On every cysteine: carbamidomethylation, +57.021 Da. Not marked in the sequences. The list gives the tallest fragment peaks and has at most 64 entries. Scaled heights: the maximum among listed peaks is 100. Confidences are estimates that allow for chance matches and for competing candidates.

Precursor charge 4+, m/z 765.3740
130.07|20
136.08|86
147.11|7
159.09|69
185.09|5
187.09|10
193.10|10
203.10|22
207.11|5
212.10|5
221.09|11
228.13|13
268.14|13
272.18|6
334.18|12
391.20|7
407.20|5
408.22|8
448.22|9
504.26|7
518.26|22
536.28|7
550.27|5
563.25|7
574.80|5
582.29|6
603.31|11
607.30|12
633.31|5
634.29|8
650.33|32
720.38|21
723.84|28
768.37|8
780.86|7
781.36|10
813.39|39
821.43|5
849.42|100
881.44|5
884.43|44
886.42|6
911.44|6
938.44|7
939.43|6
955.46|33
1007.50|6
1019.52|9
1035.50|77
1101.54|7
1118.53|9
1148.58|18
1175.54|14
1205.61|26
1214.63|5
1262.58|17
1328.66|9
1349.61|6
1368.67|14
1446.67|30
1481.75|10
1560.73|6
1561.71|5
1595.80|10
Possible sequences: {"Q[-17.0265]RPGQGLEWIGMTHPNSGSTNYNQKFK": "30%", "QRPGQ[-17.0265]GLEWIGMTHPNSGSTNYNQKFK": "10%"}
Fragment ions for the first candidate: {"849.42": "b8+", "136.08": "Imm-Y", "1035.50": "b9+", "159.09": "Imm-W", "884.43": "b16-H2O++", "1205.61": "b11+", "518.26": "b9++", "720.38": "b7+", "1148.58": "b10+", "268.14": "b2+", "607.30": "b6+", "603.31": "b11++", "147.11": "y1+", "582.29": "int(PGQGLE)", "1007.50": "a9+", "212.10": "int(PN)", "550.27": "b5+", "574.80": "b10++"}

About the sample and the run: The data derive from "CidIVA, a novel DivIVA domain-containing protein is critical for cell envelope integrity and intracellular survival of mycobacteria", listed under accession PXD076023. Conditions of this sample: organism: Mycobacterium smegmatis; material: cell lysate immunoprecipitate; treatment: anti-FLAG pull-down; time: 12 h growth. Protease used: trypsin. Instrument used: orbitrap. Fragmentation used: HCD.